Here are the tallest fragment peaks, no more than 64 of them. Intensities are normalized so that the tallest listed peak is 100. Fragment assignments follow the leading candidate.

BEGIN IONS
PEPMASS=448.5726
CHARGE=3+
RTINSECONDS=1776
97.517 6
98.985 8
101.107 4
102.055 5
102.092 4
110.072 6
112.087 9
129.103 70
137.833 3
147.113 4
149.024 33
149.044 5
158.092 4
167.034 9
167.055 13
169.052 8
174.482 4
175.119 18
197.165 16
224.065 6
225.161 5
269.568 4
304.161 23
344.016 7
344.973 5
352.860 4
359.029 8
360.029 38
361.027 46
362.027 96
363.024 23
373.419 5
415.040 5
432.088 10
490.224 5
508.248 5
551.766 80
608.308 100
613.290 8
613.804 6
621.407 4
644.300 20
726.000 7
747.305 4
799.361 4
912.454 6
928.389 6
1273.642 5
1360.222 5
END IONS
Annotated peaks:
a_1: 101.107
imm. E: 102.055
imm. R-NH3: 112.087
y_1-NH3: 158.092
y_1: 175.119
b_2-NH3: 225.161
y_2: 304.161
y_4: 490.224
y_9++: 508.248
y_10++: 551.766
y_11++: 608.308
y_6: 644.300
Peptide matches: {"KLSSQRPGGEER": "99%"}
Modified residues: none
Theoretical neutral mass: 1342.6953 Da
Mass error: +0.5 ppm
Share of listed intensity explained: 36%
Backbone bonds with an ion: 7 of 11
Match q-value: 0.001
Neutral mass: 1342.696 Da

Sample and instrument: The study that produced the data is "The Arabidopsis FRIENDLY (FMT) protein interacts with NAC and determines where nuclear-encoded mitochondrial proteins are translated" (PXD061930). The sample was prepared from Arabidopsis thaliana. Sample details: material: seedlings; time: 8 days growth, 6 h biotin labelling; medium: liquid medium; extract: streptavidin-purified biotinylated proteins, on-bead trypsin digest. For digestion, trypsin was used. Instrument for these spectra: Q Exactive Plus.